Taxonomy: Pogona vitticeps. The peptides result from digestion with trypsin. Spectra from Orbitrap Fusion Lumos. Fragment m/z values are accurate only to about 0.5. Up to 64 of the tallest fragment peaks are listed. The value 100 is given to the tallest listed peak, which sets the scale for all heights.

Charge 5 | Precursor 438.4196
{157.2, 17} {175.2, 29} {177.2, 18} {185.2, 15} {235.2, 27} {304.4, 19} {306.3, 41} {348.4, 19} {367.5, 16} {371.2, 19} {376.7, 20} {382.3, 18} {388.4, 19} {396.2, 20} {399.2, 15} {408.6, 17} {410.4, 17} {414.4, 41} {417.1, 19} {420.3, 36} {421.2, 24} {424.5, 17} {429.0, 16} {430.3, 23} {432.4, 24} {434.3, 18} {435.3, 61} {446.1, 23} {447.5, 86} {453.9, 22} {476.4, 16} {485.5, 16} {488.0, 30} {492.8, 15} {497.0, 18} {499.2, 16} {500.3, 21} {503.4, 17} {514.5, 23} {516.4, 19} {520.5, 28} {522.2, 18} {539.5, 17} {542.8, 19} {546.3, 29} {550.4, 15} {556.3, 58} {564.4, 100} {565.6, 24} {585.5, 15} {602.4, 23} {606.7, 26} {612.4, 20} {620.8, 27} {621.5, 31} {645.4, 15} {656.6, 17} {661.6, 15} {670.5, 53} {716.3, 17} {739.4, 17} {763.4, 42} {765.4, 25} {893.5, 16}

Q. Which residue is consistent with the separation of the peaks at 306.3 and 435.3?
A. The gap comes to 129.0. The residue that fits is glutamate (E), residue mass 129.0.

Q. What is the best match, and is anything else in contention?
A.
1. KYAGTKEDPHLVPSTEEMR | very high

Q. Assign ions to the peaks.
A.
157.2	y1-H2O
175.2	y1
306.3	y2
414.4	b11+++
420.3	b4
435.3	y3
447.5	b8++ or b12+++
503.4	b5-H2O
546.3	y4-H2O
564.4	b10++ or y4
670.5	b12++
893.5	b8

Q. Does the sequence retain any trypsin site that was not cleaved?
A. Cleavage was missed after K1 and K6, for a total of 2.

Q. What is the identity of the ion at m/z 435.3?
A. The peak at m/z 435.3 is y3: the last 3 residues (EMR), charge 1+.

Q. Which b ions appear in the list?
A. b4, b8, b11 and b12.

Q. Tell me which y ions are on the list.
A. y1, y2 and y3.